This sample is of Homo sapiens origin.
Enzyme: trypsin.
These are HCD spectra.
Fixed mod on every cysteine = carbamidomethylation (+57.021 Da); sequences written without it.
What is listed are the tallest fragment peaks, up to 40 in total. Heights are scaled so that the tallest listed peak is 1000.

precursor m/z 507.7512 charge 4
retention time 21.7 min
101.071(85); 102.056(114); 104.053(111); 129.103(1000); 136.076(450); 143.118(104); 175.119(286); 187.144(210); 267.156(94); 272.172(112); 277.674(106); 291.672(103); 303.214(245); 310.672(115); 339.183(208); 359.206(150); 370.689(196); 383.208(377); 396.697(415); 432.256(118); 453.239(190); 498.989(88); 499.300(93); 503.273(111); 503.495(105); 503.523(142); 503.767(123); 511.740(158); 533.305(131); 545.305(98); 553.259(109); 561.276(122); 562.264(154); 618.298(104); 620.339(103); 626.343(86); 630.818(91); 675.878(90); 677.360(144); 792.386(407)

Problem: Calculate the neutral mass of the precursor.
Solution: 2026.976 Da, obtained as 4 × (m/z − 1.00728).

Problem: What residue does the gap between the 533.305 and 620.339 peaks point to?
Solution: The gap is 87.034, which matches serine (S), residue mass 87.032.

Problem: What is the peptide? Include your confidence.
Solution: VRKDMYNDTLN(+0.98)GSTEKR - confident, 99%

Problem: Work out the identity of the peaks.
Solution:
* 102.056 = immonium E
* 104.053 = immonium M
* 136.076 = immonium Y
* 175.119 = y1
* 267.156 = y4++
* 303.214 = y2
* 310.672 = y5++
* 339.183 = y6++
* 396.697 = y7++
* 432.256 = y3
* 453.239 = y8++
* 499.300 = b4
* 503.495 = parent-NH3++++
* 503.767 = y9++
* 511.740 = b8++
* 533.305 = y4
* 553.259 = b9-H2O++
* 561.276 = y10++
* 562.264 = b9++
* 618.298 = y11++
* 620.339 = y5
* 677.360 = y6
* 792.386 = y7

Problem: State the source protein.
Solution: KH domain-containing RNA-binding protein QKI (QKI, Q96PU8), residues 52 to 68.

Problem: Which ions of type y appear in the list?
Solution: y1, y2, y3, y4, y5, y6, y7, y8, y9, y10 and y11.